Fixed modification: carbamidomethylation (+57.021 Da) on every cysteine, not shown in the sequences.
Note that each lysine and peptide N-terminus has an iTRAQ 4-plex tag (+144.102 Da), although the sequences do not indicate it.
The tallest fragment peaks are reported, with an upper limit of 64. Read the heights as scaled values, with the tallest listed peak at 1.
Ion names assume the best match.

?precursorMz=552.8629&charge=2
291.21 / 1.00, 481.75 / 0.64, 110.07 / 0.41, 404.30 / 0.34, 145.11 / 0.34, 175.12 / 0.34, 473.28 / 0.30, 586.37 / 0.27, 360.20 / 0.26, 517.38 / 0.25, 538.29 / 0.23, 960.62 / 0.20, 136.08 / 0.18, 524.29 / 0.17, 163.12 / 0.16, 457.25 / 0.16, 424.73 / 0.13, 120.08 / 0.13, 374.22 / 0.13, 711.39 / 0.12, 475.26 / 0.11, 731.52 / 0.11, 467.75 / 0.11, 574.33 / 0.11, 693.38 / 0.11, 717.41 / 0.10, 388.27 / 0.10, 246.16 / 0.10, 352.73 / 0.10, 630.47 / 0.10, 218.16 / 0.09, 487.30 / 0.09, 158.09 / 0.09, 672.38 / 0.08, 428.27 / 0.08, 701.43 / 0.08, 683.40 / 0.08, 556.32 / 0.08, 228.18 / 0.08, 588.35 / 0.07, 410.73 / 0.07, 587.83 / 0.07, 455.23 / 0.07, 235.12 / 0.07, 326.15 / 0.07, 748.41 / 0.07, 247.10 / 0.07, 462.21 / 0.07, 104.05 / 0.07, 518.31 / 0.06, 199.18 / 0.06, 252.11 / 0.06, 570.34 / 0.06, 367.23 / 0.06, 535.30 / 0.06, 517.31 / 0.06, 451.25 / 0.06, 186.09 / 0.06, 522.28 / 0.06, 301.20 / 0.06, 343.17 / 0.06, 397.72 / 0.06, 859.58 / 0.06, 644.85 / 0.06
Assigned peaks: 291.21 y1, 404.30 y2, 145.11 whole tag, 517.38 y3, 457.25 b3-H2O, 374.22 b2, 475.26 b3, 731.52 y5, 246.16 b1, 630.47 y4, 218.16 a1, 701.43 b5, 588.35 b4, 570.34 b4-H2O, 859.58 y6
Possible identities:
- TQTILLK (85%)
- TQTLLLK (15%)
Mass alone cannot separate the I and L versions.
Chemical formula: C45[13C]6H93N11[15N]2O13
Monoisotopic mass: 1103.7158 Da
Error: -4.1 ppm
Backbone bonds with an ion: 6 of 6
Measured neutral mass: 1103.711 Da

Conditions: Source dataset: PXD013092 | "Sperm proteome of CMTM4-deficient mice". Sample: Mus musculus. The sample: material: sperm; itraq mix: Cmtm4 knockout and wild type. The protease used was trypsin. Acquisition was done on Q Exactive.